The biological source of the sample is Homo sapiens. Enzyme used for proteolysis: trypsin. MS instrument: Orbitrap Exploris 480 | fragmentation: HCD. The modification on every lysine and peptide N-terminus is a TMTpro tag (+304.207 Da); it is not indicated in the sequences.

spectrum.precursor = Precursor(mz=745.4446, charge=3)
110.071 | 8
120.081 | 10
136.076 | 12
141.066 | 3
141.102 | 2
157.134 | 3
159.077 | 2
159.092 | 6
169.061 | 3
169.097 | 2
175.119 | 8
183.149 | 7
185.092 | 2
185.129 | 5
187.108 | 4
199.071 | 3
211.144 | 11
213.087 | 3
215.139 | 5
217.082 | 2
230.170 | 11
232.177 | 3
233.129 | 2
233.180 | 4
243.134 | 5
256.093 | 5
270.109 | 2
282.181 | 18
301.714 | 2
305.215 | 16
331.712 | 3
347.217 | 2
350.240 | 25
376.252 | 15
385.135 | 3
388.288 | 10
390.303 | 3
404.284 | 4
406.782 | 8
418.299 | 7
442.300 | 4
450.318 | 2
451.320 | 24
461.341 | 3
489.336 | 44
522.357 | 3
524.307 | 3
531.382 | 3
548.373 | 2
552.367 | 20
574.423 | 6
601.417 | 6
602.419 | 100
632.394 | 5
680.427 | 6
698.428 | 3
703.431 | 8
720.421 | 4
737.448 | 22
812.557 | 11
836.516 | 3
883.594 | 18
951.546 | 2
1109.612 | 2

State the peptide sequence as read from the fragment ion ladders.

The precursor ion (m/z 745.4446, charge 3+) has a neutral mass of 2233.312 Da.

y series, read from the C-terminus, starting from water plus a proton (19.018):
y1 451.320: +432.302 = K(+304.21)
y2 552.367: +101.047 = T
y3 680.427: +128.060 = Q
y4 737.448: +57.021 = G
y5 836.516: +99.068 = V
y6 951.546: +115.030 = D
y8 1109.612: +158.066 = maybe A + S, or G + T; order not shown
Delta mass, final y ion to intact peptide (MH+): 1124.71 = an unresolved gap

b ions: N-terminus first, starting mass one proton (1.007):
b1 376.252: +375.245 = A with the terminal +304.21
b2 489.336: +113.084 = L/I
b3 602.419: +113.083 = L/I
b5 812.557: +210.138 = maybe L/I + P; order not shown
b6 883.594: +71.037 = A

Between the cleavages of b 883.594 and y 1109.612, by the precursor mass: 242.12 = maybe E + L/I, or N + Q; order not shown

That gives ALL{210.138}A{242.12}{158.066}DVGQTK; these steps do not settle the rest. L stands for leucine or isoleucine, which have the same mass.

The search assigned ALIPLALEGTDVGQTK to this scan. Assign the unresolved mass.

210.138 = PL (calculated 210.137)
242.12 = LE (calculated 242.127)
158.066 = GT (calculated 158.069)
Peptide mass: 2233.318 Da (calculated).

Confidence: 99%
Peak labels: 141.066: int GT-H2O, 157.134: int LA-CO, 159.077: int GT, 183.149: int IP-CO, 185.129: int LA, 199.071: int TD-H2O, 211.144: int IP, 215.139: int LE-CO, 217.082: int TD, 243.134: int LE, 282.181: int PLA, 305.215: cleaved tag, 331.712: y3-H2O^2, 376.252: b1, 451.320: y1, 461.341: a2, 489.336: b2, 524.307: int PLALE, 552.367: y2, 574.423: a3, 602.419: b3, 680.427: y3, 720.421: y4-NH3, 737.448: y4, 812.557: b5, 836.516: y5, 883.594: b6, 951.546: y6, 1109.612: y8